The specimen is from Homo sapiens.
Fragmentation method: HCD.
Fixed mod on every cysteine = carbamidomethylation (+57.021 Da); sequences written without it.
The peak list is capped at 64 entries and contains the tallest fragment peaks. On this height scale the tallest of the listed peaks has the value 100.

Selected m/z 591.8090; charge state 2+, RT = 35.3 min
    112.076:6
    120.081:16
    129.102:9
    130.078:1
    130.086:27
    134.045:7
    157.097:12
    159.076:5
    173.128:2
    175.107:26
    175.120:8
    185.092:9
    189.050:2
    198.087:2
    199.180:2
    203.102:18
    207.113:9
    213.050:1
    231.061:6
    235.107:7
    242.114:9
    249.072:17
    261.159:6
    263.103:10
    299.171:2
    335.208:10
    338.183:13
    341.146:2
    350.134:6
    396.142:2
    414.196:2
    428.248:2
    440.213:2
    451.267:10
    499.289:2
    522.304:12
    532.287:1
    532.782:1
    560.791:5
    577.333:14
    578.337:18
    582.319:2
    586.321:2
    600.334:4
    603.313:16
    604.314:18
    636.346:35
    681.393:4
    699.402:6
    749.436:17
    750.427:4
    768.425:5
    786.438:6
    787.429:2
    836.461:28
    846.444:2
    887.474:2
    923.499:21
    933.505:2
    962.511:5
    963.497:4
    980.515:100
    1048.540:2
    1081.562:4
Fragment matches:
175.12 → y1 +R
338.18 → y2 +Y
451.27 → y3 +I
522.30 → y4 +A
636.35 → y5 +N
749.44 → y6 +L
836.46 → y7 +S
923.50 → y8 +S
980.52 → y9 +G
1081.56 → y10 +T
203.10 → b2 +TT
962.51 → y9-H2O
963.50 → y9-NH3
532.29 → y10-H2O²⁺
185.09 → b2-H2O
242.11 → b3-H2O
175.11 → a2
159.08 → int TG
299.17 → int LNA
Candidate: TTGSSLNAIYR
Conf.: almost certain
PTMs: none | Chemical formula: C50H83N15O18 | Mass error: -0.5 ppm | Share of listed intensity explained: 53% | Bonds covered: 10 of 10 | Protein match: Ferrochelatase, mitochondrial (FECH, P22830) | Residues: 198-208 | Species: Homo sapiens | Observed mass: 1181.603 Da